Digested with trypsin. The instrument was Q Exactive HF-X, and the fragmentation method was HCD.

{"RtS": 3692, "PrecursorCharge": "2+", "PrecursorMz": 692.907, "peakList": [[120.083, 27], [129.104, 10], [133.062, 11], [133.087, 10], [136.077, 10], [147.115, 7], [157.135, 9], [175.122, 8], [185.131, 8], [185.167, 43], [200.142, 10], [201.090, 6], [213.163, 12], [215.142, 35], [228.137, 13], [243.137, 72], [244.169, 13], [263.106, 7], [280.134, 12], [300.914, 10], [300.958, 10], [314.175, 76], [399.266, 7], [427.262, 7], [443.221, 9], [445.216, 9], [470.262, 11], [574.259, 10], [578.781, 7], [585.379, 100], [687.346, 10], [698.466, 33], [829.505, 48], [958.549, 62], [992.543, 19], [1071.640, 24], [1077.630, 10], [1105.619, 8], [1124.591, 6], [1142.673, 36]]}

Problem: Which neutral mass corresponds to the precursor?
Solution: Take the m/z, subtract 1.00728, multiply what remains by 2, and you get 1383.799 Da.

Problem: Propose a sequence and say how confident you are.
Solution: IEALEMIPISLR - confident

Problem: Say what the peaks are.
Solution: y1 175.12 | y5 585.38 | y6 698.47 | y7 829.51 | y8 958.55 | y9 1071.64 | y10 1142.67 | b2 243.14 | b3 314.18 | b4 427.26 | b6 687.35 | a2 215.14 | a4 399.27 | AL-CO internal 157.14 | AL internal 185.13 | EA internal 201.09 | EALE internal 443.22 | ALEM internal 445.22

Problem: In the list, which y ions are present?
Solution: y1, y5, y6, y7, y8, y9 and y10.